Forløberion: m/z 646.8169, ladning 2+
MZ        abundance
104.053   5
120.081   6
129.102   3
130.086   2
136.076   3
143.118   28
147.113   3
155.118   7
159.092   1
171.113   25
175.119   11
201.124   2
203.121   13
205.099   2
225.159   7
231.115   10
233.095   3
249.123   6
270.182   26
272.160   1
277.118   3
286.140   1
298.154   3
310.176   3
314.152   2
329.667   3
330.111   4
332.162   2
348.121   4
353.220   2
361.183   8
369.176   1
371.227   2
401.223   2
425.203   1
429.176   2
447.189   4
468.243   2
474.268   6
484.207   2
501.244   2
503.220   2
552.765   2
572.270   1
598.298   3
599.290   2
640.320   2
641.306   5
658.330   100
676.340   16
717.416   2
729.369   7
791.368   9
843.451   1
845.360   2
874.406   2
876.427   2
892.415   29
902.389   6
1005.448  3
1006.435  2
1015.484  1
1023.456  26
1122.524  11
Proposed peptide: GIVMTDW[+15.9949]IGER (99%)
Formula: C56H89N15O18S
Calculated mass: 1291.6231 Da
Error: -3.0 ppm
Cleavages seen: 8 of 10
Observed mass: 1291.619 Da
Fragment ions: 104.053 immonium M; 143.118 a2; 159.092 immonium W; 171.113 b2; 175.119 y1; 203.121 internal VM-CO; 205.099 internal MT-CO; 231.115 internal VM; 233.095 internal MT; 270.182 b3; 314.152 internal VMT-H2O; 329.667 y5-H2O²⁺; 330.111 internal MTD-H2O; 332.162 internal VMT; 348.121 internal MTD; 361.183 y3; 401.223 b4; 447.189 internal VMTD; 474.268 y4; 552.765 y9-H2O²⁺; 599.290 b6-H2O; 658.330 y5-H2O; 676.340 y5; 791.368 y6; 874.406 y7-H2O; 892.415 y7; 1005.448 y8-H2O; 1006.435 y8-NH3; 1023.456 y8; 1122.524 y9

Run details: The analysed material came from Segatella baroniae B14. Conditions of this sample: strain: B14; material: cells; medium: M2-B. The protein sample was treated with trypsin for digestion. Spectra were acquired by HCD fragmentation; the instrument was Q Exactive HF.